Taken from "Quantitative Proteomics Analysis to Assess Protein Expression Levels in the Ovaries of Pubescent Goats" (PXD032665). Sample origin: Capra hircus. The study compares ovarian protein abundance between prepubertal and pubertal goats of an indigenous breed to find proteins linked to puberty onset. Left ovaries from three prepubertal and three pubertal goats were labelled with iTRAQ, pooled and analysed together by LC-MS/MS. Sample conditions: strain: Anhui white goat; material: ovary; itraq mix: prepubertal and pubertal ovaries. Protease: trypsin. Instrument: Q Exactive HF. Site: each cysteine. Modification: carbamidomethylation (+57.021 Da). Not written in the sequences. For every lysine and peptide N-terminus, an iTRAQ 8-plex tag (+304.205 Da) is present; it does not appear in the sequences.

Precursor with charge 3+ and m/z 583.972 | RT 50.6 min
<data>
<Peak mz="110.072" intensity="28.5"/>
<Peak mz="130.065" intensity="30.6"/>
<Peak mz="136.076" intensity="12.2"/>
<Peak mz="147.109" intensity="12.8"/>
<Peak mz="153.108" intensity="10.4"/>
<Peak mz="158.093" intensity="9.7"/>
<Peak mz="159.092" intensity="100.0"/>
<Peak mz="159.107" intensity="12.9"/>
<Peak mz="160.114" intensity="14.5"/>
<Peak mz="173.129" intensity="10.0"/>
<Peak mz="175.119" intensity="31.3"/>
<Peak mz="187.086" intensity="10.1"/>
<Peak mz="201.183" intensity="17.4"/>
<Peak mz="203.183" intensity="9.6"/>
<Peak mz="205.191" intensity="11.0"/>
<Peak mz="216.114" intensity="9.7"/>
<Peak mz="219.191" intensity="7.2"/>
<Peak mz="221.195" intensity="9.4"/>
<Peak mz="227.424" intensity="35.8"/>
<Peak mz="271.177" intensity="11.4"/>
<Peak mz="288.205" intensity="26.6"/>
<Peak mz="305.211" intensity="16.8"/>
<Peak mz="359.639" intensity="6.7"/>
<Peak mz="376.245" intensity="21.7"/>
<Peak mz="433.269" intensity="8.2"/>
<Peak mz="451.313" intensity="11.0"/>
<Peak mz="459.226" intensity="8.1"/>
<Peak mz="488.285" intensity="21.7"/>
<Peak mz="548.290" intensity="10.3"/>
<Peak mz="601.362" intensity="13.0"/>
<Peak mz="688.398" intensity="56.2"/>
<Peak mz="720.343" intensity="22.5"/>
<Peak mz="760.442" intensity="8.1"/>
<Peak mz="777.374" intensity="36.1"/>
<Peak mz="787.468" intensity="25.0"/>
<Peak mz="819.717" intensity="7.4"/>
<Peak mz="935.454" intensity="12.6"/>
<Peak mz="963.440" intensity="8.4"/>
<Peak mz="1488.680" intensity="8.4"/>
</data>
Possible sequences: {"AGDGDGWVSLAELR": "firm"}
PTMs: only the fixed ones
Formula: C69[13C]7H120N21[15N]O25
Theoretical neutral mass: 1748.9000 Da
Explained intensity: 60%
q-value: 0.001
From protein: Reticulocalbin-3 (RCN3, A0A452E684)
Protein's organism: Capra hircus
Stretches of unproven order: G4-D5, A11-E12
Explained peaks: 175.12 = y1, 288.21 = y2, 488.29 = y4, 601.36 = y5, 688.40 = y6, 787.47 = y7, 376.25 = b1, 433.27 = b2, 548.29 = b3, 720.34 = b5, 777.37 = b6, 963.44 = b7, 158.09 = y1-NH3, 271.18 = y2-NH3, 935.45 = a7, 159.09 = imm W, 305.21 = tag ion